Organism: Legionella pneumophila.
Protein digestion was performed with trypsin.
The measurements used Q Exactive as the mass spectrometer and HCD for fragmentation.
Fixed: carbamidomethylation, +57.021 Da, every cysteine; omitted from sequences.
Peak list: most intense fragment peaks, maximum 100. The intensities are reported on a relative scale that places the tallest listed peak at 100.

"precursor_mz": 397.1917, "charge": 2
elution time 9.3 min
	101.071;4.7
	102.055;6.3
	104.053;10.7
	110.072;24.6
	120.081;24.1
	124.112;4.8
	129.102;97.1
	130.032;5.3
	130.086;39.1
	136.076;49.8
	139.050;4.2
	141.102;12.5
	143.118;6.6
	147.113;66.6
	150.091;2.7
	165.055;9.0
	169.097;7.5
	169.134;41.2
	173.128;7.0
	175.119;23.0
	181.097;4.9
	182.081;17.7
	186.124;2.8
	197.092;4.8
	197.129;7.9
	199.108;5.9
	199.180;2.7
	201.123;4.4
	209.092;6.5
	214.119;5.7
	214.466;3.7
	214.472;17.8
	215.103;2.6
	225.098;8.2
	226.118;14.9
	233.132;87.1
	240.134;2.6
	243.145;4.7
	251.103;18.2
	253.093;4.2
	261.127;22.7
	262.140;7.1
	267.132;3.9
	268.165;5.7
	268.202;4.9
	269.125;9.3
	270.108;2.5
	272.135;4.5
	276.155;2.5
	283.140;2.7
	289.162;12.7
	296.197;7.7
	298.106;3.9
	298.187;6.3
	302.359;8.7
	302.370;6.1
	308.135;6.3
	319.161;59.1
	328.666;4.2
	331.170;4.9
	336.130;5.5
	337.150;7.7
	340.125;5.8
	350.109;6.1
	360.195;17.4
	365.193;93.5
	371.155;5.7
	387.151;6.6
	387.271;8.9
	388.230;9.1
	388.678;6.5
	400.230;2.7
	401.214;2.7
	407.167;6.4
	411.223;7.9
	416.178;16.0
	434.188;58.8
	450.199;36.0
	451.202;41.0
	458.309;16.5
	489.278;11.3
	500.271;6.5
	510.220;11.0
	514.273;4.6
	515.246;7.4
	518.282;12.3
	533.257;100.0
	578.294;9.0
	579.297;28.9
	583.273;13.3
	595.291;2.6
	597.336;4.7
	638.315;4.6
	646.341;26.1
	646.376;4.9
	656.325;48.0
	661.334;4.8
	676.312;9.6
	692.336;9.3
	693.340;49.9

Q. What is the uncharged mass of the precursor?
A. The neutral mass is 792.369 Da, from (m/z − 1.00728) × 2.

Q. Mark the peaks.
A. 147.11 [y1 +K]; 262.14 [y2 +D]; 319.16 [y3 +G]; 434.19 [y4 +D]; 533.26 [y5 +V]; 267.13 [y5++]; 646.34 [y6 +L]; 261.13 [b2 +M[Oxidation]L]; 360.20 [b3 +V]; 129.10 [y1-H2O]; 130.09 [y1-NH3]; 416.18 [y4-H2O]; 515.25 [y5-H2O]; 197.13 [b2-CH4SO]; 296.20 [b3-CH4SO]; 411.22 [b4-CH4SO]; 583.27 [b6-CH4SO]; 233.13 [a2]; 365.19 [prec-CH4SO++]; 388.68 [prec-NH3++]; 387.15 [internal-VDGD]; 104.05 [M immonium]

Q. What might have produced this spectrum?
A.
1. M[Oxidation]LVDGDK, probability 99%

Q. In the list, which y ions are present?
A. y1, y2, y3, y4, y5 and y6.

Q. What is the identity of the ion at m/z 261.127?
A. m/z 261.127 = b2; the first 2 residues (ML), charge 1+.

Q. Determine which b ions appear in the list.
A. b2 and b3.